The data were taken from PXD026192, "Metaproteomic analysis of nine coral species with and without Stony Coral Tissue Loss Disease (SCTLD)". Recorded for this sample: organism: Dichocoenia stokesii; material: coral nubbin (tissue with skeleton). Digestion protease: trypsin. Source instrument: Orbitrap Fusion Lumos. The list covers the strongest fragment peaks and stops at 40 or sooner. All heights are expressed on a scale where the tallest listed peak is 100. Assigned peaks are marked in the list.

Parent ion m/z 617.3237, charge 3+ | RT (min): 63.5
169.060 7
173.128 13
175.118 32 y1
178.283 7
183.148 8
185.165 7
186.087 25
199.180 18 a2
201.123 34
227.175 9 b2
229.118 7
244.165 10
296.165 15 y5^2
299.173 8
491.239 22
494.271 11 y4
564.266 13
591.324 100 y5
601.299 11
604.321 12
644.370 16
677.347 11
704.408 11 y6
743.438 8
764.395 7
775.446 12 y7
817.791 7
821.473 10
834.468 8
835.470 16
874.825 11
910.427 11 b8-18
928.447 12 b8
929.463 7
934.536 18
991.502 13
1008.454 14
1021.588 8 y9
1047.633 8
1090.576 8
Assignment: LLQDM[Oxidation]PDVFAIPTAFR (98%)
Mods: oxidation on M5
Precursor mass error: +2.6 ppm
Share of listed intensity explained: 41%
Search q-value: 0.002
Observed mass: 1848.949 Da
Order taken from the database: Q3-D7, T13-F15